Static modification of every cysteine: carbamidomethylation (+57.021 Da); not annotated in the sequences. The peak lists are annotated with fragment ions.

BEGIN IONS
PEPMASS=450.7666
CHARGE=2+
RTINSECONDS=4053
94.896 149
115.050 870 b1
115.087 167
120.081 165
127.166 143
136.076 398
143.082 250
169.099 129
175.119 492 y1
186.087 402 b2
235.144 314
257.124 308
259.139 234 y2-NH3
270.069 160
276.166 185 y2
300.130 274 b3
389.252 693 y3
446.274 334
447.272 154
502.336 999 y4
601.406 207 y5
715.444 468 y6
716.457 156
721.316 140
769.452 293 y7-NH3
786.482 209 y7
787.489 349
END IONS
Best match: [Carbamyl]-AANVLITR
Reliability: fairly confident, 90%
Other contenders: none found
Molecular formula: C38H69N13O12
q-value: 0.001
Source protein: Cyclin-dependent kinase 9 (CDK9, P50750)

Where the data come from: Taxonomy: Homo sapiens. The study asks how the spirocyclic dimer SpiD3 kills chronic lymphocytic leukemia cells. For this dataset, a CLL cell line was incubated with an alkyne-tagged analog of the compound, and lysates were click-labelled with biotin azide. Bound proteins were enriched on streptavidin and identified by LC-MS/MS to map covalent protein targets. Sample details: strain: OSU-CLL; material: cells; treatment: alkyne-tagged analog 19; time: 2 h; extract: click-chemistry biotin azide streptavidin pull-down, tryptic digest. Peptides were produced with trypsin as the protease. These are HCD spectra acquired on Orbitrap Fusion Lumos.